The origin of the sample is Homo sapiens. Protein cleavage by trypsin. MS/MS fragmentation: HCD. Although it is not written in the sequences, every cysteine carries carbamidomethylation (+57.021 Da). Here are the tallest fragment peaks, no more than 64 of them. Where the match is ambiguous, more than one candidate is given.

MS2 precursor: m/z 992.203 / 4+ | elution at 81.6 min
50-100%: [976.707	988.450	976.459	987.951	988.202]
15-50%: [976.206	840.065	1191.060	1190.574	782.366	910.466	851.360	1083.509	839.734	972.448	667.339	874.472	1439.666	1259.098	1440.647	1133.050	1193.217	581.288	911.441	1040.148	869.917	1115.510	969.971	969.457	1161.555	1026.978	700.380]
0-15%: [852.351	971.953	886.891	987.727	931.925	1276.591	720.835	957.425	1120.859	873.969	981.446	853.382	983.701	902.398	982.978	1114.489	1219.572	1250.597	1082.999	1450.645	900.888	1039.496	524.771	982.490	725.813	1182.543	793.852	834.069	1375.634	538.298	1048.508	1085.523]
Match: SGVMSEKDHM(+15.99)VTMHDVLDAQWLYDNHKDESYLR
ID confidence: outside chance
Other candidates: SGVM(+15.99)SEKDHMVTMHDVLDAQWLYDNHKDESYLR, outside chance; SGVMSEKDHMVTM(+15.99)HDVLDAQWLYDNHKDESYLR, outside chance
From protein: H/ACA ribonucleoprotein complex subunit DKC1 (DKC1, O60832)
Protein positions: 251-283
Protein's organism: Homo sapiens
Measured neutral mass: 3964.783 Da
Marked peaks for the leading candidate: 538.30: y4 | 667.34: y5 +E | 782.37: y6 +D | 910.47: y7 +K | 1161.56: y9 +NH | 581.29: y9++ | 1276.59: y10 +D | 1439.67: y11 +Y | 869.92: y13++ +WL | 969.46: y15++ +AQ | 1026.98: y16++ +D | 1083.51: y17++ +L | 1133.05: y18++ +V | 1190.57: y19++ +D | 1259.10: y20++ +H | 839.73: y20+++ | 793.85: b14++ | 851.36: b15++ +D | 900.89: b16++ +V | 957.43: b17++ +L | 1114.49: b20++ +DAQ | 1250.60: y20-NH3++ | 976.21: precursor-CH4SO++++ | 987.95: precursor-NH3++++ | 840.07: y20+++ 13C | 976.46: precursor-CH4SO++++ 13C | 976.71: precursor-CH4SO++++ 13C2 | 988.20: precursor-NH3++++ 13C | 988.45: precursor-NH3++++ 13C2